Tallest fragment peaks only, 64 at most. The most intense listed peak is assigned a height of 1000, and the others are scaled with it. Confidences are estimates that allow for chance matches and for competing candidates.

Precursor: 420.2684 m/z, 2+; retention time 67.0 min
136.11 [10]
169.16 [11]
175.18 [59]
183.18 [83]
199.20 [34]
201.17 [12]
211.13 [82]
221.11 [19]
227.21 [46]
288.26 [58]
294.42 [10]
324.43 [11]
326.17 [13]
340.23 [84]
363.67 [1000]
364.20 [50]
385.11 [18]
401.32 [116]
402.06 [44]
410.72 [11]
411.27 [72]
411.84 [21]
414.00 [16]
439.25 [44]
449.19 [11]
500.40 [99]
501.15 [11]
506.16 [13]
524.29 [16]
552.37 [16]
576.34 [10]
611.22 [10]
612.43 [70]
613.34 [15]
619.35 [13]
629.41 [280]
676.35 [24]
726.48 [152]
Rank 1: LPEVIIR
Match probability: 99%
Modifications: none; Precursor error: -6.4 ppm; Cleavages seen: 6 of 6; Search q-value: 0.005; Protein's organism: Prymnesium parvum; Neutral mass: 838.522 Da; Residues whose order the peaks leave open: none
Explained peaks:
mz,ion
175.18,y1
183.18,a2
211.13,b2
288.26,y2
340.23,b3
363.67,y6^2
401.32,y3
439.25,b4
500.40,y4
612.43,y5-17
613.34,y5-17 13C
629.41,y5
726.48,y6

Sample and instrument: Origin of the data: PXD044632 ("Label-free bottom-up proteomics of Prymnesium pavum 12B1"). The sample originates from Prymnesium parvum. Experimental condition: strain: 12B1; material: lyophilized cell pellet; extract: tryptic peptides (urea/SDS lysate). Digestion protease: trypsin. Data were collected with CID fragmentation on Orbitrap Fusion. Low-resolution MS/MS; allow 0.5 m/z on fragment masses.